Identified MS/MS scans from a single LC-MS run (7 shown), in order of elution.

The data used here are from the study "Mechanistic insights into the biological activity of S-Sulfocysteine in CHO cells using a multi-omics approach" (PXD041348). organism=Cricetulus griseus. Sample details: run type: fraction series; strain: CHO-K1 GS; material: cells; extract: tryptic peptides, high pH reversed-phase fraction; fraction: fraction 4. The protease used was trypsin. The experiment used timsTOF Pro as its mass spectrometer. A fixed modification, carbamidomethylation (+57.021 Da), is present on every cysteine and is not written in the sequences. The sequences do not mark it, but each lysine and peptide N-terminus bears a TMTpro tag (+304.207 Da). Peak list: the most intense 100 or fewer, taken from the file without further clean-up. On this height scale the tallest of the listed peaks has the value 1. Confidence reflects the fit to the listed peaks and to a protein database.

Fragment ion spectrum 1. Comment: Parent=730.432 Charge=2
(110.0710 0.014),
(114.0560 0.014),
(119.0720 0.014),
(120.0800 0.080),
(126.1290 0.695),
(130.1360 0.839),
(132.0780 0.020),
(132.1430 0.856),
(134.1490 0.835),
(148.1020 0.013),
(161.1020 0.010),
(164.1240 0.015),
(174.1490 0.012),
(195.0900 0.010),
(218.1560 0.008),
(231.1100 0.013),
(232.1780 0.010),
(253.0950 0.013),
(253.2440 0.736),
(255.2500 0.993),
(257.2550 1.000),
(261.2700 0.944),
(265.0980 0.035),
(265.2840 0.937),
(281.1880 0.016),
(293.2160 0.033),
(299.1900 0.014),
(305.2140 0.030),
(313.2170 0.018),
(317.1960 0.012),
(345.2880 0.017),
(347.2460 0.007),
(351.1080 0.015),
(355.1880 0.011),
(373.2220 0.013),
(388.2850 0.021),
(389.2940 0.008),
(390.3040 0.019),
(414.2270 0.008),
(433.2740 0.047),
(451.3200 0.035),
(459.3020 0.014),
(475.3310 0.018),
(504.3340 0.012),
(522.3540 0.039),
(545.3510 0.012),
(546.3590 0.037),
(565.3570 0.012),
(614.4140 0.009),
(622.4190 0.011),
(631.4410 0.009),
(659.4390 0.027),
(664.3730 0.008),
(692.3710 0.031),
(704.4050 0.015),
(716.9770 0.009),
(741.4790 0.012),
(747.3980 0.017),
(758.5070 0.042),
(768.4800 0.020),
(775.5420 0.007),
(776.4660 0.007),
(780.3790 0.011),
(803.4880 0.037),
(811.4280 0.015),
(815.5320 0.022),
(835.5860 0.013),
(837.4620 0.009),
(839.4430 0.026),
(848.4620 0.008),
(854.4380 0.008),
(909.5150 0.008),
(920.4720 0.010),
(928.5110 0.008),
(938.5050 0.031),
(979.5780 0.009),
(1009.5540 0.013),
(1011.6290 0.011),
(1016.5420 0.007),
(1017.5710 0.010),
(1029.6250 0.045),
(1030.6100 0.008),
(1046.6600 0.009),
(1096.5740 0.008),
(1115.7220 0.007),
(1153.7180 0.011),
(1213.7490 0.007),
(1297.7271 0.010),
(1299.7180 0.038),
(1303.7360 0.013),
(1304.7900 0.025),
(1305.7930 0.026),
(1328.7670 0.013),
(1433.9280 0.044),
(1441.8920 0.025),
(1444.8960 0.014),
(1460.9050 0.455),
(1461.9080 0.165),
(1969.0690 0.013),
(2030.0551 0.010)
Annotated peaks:
| m/z | ion |
|---|---|
| 120.0800 | imm(F) |
| 126.1290 | reporter ion |
| 130.1360 | reporter ion |
| 132.1430 | reporter ion |
| 134.1490 | reporter ion |
| 305.2140 | whole tag |
| 390.3040 | a1 |
| 451.3200 | y1 |
| 522.3540 | y2 |
| 664.3730 | a4 |
| 692.3710 | b4 |
| 768.4800 | y4 |
| 839.4430 | b5 |
| 928.5110 | y5 |
| 938.5050 | b6 |
| 1009.5540 | b7 |
Leading candidate: LGGCFVAK - highly likely

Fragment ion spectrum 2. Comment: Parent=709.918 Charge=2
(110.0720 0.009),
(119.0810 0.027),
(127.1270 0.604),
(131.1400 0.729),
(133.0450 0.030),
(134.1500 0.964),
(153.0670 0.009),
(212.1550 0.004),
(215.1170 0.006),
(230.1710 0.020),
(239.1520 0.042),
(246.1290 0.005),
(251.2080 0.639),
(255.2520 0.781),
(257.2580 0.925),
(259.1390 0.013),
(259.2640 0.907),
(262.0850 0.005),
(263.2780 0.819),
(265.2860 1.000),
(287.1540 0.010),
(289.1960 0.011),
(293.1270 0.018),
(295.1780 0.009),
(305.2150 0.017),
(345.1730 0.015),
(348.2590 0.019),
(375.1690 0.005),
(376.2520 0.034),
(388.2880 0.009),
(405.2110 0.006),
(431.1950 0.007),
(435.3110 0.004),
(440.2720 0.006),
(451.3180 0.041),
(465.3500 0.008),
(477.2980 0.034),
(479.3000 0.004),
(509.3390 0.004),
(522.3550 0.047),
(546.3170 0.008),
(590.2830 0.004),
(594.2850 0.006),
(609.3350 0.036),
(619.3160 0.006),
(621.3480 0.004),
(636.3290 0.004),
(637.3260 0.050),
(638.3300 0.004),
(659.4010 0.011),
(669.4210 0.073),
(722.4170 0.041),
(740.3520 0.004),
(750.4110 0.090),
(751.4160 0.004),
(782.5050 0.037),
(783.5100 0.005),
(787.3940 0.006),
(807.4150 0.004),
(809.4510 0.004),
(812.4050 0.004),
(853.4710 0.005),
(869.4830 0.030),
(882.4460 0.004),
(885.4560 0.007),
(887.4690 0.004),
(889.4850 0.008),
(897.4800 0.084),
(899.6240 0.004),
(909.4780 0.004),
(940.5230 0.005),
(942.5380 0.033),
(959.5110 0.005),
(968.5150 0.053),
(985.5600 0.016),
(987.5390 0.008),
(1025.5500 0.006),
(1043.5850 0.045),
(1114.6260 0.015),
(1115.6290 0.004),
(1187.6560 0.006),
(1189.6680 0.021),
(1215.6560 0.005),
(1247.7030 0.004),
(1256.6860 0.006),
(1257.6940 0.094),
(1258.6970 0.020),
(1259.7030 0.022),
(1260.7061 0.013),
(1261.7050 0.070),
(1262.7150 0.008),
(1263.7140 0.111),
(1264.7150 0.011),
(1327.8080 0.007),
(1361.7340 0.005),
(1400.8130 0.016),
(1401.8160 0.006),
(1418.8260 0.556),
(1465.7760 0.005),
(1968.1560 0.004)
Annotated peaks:
| m/z | ion |
|---|---|
| 127.1270 | reporter ion |
| 131.1400 | reporter ion |
| 134.1500 | reporter ion |
| 305.2150 | whole tag |
| 348.2590 | a1 |
| 376.2520 | b1 |
| 451.3180 | y1 |
| 477.2980 | b2 |
| 522.3550 | y2 |
| 609.3350 | a3 |
| 619.3160 | b3-H2O |
| 637.3260 | b3 |
| 638.3300 | b3 13C |
| 669.4210 | y3 |
| 722.4170 | a4 |
| 750.4110 | b4 |
| 751.4160 | b4 13C |
| 782.5050 | y4 |
| 783.5100 | y4 13C |
| 869.4830 | a5 |
| 897.4800 | b5 |
| 940.5230 | a6 |
| 942.5380 | y5 |
| 968.5150 | b6 |
| 1043.5850 | y6 |
| 1418.8260 | precursor |
Leading candidate: ATCLFAK - highly likely

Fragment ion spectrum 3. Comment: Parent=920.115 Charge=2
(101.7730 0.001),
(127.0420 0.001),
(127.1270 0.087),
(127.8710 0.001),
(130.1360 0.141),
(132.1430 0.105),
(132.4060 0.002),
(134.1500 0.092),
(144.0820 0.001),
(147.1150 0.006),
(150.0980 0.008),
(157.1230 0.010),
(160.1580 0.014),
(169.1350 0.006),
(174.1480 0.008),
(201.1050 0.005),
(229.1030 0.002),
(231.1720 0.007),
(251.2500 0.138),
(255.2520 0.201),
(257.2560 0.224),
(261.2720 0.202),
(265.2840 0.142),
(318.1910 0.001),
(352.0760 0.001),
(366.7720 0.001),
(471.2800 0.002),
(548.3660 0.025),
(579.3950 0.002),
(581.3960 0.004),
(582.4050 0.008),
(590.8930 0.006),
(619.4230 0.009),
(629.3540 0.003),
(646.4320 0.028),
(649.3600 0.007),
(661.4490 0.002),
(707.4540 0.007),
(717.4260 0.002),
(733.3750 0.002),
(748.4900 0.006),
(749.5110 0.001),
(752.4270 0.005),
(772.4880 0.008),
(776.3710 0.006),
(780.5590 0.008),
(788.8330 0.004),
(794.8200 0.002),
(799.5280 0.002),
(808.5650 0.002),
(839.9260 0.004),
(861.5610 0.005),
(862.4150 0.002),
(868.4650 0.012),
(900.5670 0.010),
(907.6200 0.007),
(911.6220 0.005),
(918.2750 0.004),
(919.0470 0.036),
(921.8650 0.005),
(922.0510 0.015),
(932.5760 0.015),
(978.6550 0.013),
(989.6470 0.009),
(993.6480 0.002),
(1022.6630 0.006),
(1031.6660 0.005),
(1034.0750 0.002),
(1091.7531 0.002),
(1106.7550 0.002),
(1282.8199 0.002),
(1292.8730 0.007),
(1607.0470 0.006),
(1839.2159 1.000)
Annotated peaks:
| m/z | ion |
|---|---|
| 127.1270 | reporter ion |
| 130.1360 | reporter ion |
| 132.1430 | reporter ion |
| 134.1500 | reporter ion |
| 548.3660 | y2 |
| 646.4320 | b7++ |
| 661.4490 | y3 |
| 748.4900 | y4 |
| 780.5590 | a2 |
| 808.5650 | b2 |
| 861.5610 | y5 |
| 907.6200 | b3 |
| 978.6550 | b4 |
| 1031.6660 | y7 |
| 1091.7531 | b5 |
| 1839.2159 | precursor |
Leading candidate: KAVAISLPK - highly likely

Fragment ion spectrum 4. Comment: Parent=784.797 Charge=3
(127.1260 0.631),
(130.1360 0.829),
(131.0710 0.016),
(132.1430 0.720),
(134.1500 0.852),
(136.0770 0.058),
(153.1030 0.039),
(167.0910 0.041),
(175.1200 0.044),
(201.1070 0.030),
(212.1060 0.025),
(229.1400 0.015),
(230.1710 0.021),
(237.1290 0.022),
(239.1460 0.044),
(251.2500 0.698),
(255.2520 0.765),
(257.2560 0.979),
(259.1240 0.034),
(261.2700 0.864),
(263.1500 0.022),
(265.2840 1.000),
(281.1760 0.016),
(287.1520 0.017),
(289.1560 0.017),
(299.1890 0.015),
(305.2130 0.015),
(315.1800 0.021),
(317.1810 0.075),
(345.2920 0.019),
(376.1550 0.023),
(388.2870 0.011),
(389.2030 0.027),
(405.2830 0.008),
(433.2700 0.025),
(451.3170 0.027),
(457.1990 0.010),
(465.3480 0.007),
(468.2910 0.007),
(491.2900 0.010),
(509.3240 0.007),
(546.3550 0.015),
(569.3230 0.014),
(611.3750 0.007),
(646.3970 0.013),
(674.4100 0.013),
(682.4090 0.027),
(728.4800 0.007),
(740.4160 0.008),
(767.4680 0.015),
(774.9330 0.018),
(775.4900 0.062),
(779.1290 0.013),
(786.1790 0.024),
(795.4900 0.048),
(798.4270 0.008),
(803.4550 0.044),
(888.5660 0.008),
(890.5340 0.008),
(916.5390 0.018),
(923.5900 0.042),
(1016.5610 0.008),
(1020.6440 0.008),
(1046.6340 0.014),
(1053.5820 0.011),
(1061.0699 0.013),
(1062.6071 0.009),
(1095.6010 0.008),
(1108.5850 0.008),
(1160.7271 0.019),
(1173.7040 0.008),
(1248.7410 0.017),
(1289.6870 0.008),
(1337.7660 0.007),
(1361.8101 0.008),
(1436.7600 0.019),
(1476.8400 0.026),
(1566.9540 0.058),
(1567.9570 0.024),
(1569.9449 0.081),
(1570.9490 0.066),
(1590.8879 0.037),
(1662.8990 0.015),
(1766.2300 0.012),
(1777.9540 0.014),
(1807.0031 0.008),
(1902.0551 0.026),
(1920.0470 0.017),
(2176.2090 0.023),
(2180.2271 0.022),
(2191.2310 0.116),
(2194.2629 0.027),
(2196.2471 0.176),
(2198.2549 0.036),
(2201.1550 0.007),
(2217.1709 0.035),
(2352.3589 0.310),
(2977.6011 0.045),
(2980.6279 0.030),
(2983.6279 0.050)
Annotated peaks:
| m/z | ion |
|---|---|
| 127.1260 | reporter ion |
| 130.1360 | reporter ion |
| 132.1430 | reporter ion |
| 134.1500 | reporter ion |
| 136.0770 | imm(Y) |
| 305.2130 | whole tag |
| 433.2700 | b1 |
| 451.3170 | y1 |
| 546.3550 | b2 |
| 674.4100 | b3 |
| 803.4550 | b4 |
| 916.5390 | b5 |
| 1160.7271 | y4 |
| 1807.0031 | y9 |
| 1902.0551 | b10 |
| 2352.3589 | precursor |
Leading candidate: QLQEIFENYKK - highly likely
Further peaks fit a co-eluting peptide: WKPPMIDNPNYQGVWKPR (4+), giving y1 175.1200, b2 923.5900, b3 1020.6440, y6 1046.6340, b5 1248.7410, y8 1337.7660, b7 1476.8400, b8 1590.8879, y11 1662.8990

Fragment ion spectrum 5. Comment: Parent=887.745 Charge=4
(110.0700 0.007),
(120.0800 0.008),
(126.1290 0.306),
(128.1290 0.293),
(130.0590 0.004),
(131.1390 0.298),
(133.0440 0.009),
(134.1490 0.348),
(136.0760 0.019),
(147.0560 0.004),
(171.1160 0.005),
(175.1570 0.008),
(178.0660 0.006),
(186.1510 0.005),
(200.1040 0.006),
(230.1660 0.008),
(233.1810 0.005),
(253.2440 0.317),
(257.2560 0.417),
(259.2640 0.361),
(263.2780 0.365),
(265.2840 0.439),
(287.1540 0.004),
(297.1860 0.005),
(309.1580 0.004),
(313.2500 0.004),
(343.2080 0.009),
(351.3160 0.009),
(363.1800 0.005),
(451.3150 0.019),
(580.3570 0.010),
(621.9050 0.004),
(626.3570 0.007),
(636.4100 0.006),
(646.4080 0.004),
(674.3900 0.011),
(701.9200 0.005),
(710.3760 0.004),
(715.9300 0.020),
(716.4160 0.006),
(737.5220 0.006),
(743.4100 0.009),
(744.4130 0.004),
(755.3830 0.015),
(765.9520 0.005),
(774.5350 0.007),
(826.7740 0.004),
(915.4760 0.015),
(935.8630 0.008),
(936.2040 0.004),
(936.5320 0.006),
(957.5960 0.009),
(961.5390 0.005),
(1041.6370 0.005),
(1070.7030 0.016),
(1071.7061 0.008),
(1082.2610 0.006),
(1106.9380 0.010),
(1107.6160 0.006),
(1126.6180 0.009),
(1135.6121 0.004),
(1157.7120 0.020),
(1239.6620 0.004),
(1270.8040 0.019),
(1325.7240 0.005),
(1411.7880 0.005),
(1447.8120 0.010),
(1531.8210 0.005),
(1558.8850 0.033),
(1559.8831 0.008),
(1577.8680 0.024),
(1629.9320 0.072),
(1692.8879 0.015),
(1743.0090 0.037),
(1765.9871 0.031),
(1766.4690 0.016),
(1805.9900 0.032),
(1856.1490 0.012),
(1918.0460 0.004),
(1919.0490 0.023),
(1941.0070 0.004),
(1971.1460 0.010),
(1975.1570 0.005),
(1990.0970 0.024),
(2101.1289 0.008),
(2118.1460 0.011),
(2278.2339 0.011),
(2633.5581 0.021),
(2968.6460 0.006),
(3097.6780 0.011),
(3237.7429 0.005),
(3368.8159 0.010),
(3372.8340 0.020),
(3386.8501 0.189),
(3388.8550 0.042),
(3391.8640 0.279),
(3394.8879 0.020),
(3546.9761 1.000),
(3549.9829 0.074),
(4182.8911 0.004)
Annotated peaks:
| m/z | ion |
|---|---|
| 126.1290 | reporter ion |
| 128.1290 | reporter ion |
| 131.1390 | reporter ion |
| 133.0440 | imm(C(cam)) |
| 134.1490 | reporter ion |
| 136.0760 | imm(Y) |
| 451.3150 | y1 |
| 580.3570 | y2 |
| 674.3900 | y6++ |
| 715.9300 | b7++ |
| 716.4160 | y7-NH3++ |
| 737.5220 | b1 |
| 826.7740 | y16+++ |
| 915.4760 | y5 |
| 935.8630 | b17+++ |
| 936.2040 | b17+++ 13C |
| 936.5320 | b17+++ 13C2 |
| 957.5960 | b3 |
| 1070.7030 | b4 |
| 1071.7061 | b4 13C |
| 1157.7120 | b5 |
| 1239.6620 | y16++ |
| 1270.8040 | b6 |
| 1558.8850 | b8 |
| 1559.8831 | b8 13C |
| 1577.8680 | y8 |
| 1629.9320 | b9 |
| 1692.8879 | y9 |
| 1743.0090 | b10 |
| 1805.9900 | y10 |
| 1919.0490 | y11 |
| 1971.1460 | b12 |
| 1990.0970 | y12 |
| 2101.1289 | y13-NH3 |
| 2118.1460 | y13 |
| 2633.5581 | b15 |
| 2968.6460 | b18 |
| 3097.6780 | b19 |
Leading candidate: KYGISLCQAILDETKGDYEK - highly likely

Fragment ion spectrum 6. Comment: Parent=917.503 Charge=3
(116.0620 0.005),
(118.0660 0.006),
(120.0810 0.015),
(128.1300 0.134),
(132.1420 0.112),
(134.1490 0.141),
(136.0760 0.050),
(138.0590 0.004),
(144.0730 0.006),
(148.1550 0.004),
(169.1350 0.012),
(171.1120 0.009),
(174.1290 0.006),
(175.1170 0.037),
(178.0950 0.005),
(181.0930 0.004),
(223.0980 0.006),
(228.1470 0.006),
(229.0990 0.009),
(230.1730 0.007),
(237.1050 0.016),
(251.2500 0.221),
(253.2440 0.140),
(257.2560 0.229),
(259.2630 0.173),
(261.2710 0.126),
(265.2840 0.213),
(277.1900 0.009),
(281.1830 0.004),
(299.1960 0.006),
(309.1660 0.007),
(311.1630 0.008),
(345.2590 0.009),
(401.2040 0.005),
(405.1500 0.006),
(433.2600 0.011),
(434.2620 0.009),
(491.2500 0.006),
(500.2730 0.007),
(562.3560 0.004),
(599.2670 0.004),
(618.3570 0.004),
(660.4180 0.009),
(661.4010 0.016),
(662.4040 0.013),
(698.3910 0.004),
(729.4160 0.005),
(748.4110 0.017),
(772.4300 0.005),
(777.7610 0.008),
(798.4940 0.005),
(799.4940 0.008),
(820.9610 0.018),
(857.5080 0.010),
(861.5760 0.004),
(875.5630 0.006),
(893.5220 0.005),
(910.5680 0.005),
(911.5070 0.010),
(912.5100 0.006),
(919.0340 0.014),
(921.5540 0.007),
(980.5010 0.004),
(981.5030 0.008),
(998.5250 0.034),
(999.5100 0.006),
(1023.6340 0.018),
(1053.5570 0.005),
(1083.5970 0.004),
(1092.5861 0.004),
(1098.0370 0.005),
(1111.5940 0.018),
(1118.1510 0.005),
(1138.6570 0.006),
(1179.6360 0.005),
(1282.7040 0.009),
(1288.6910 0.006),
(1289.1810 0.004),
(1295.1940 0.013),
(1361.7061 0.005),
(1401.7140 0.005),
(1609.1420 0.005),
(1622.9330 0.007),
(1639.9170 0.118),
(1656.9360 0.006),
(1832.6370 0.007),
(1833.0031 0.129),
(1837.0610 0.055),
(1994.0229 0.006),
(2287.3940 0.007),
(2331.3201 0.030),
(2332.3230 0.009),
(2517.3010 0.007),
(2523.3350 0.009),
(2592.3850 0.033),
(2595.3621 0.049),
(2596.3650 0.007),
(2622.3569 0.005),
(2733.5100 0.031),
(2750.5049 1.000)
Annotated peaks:
| m/z | ion |
|---|---|
| 120.0810 | imm(F) |
| 128.1300 | reporter ion |
| 132.1420 | reporter ion |
| 134.1490 | reporter ion |
| 136.0760 | imm(Y) |
| 175.1170 | y1 |
| 698.3910 | y10++ |
| 748.4110 | b4 |
| 875.5630 | y5-NH3 |
| 911.5070 | precursor-H2O+++ |
| 980.5010 | b6-H2O |
| 981.5030 | b6-NH3 |
| 998.5250 | b6 |
| 1023.6340 | y6 |
| 1083.5970 | a7 |
| 1111.5940 | b7 |
| 1138.6570 | y7 |
| 1282.7040 | y9 |
| 1288.6910 | b18++ |
| 1639.9170 | y12 |
| 2750.5049 | precursor |
Leading candidate: ELNSYSIPFLGSDMSVVKR - highly likely

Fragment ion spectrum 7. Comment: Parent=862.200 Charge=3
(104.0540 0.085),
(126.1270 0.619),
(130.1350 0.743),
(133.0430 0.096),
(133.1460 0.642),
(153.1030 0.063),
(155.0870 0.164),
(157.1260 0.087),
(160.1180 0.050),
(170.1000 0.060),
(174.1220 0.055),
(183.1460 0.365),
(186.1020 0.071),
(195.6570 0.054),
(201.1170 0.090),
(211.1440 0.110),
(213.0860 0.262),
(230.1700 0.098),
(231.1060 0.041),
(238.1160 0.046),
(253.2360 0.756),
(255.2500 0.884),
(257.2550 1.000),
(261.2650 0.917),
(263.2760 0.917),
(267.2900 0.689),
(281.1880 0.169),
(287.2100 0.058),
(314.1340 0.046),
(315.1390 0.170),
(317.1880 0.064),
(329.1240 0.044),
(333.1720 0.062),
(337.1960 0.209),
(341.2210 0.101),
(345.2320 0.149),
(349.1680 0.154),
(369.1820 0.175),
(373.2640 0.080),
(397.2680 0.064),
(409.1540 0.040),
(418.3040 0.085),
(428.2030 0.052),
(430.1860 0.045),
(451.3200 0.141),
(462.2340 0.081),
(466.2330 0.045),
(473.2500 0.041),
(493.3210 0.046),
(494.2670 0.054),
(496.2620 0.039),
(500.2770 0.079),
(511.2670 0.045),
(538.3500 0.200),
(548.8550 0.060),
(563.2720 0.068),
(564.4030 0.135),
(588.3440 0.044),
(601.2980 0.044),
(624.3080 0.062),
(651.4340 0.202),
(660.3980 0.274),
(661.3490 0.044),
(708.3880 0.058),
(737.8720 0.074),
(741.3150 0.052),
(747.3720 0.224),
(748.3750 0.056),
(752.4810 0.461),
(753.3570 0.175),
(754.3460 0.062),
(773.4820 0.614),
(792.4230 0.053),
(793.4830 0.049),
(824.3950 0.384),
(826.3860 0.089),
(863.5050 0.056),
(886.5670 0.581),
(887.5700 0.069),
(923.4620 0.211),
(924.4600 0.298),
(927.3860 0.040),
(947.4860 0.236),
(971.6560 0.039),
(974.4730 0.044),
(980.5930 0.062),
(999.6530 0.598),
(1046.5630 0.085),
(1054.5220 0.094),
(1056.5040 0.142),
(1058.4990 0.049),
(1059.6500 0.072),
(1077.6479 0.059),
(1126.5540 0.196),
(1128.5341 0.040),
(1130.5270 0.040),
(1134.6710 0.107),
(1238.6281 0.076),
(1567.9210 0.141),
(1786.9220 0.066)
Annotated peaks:
| m/z | ion |
|---|---|
| 126.1270 | reporter ion |
| 130.1350 | reporter ion |
| 133.1460 | reporter ion |
| 418.3040 | b1 |
| 451.3200 | y1 |
| 538.3500 | y2 |
| 651.4340 | y3 |
| 660.3980 | b3 |
| 752.4810 | y4 |
| 773.4820 | b4 |
| 793.4830 | y12++ |
| 886.5670 | b5 |
| 887.5700 | b5 13C |
| 971.6560 | a6 |
| 980.5930 | y6 |
| 999.6530 | b6 |
| 1077.6479 | y7 |
| 1134.6710 | y8 |
| 1567.9210 | y12-H2O |
Leading candidate: LNQLLLPLLQGPDITLSK - almost certain